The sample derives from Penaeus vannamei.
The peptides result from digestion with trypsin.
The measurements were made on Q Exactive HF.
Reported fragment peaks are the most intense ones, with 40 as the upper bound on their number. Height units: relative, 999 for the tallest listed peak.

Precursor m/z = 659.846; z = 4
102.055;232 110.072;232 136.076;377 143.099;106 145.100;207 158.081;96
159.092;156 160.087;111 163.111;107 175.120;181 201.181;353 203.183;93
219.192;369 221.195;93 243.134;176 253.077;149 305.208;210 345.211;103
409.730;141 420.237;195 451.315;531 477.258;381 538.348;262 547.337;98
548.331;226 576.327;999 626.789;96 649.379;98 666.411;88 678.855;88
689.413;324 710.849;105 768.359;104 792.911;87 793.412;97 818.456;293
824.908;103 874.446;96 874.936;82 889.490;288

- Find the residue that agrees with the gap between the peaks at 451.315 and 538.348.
  Observed 87.033, residue mass 87.032, matched to serine (S).

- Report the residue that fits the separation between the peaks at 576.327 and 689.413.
  Here the gap is 113.086, a match for leucine or isoleucine (L/I) with its residue mass of 113.084.

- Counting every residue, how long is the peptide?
  18 amino acid residues.

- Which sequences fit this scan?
  (itraq8)-DGVIEAVIDHEHGFM(ox)QSK(itraq8)
Certainty: 99%
Other possibilities: nothing close

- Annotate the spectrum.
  {"576.327": "b3", "451.315": "y1", "477.258": "b2", "689.413": "b4", "818.456": "b5", "889.490": "b6", "538.348": "y2", "102.055": "immonium E", "110.072": "immonium H", "548.331": "a3", "420.237": "b1", "243.134": "int. IE", "710.849": "y9^2+", "768.359": "y10^2+", "824.908": "y11^2+", "649.379": "y3-NH3", "874.446": "y12^2+", "666.411": "y3"}

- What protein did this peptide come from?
  Probable 26S proteasome non-ATPase regulatory subunit 3 (C7M84_020922, A0A423SAR1), residues 92 to 109.

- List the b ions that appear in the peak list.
  b1, b2, b3, b4, b5 and b6.

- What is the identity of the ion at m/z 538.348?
  Identity of m/z 538.348: y2 - the last 2 residues (SK), charge 1+.

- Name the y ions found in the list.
  y1, y2, y3, y9, y10, y11 and y12.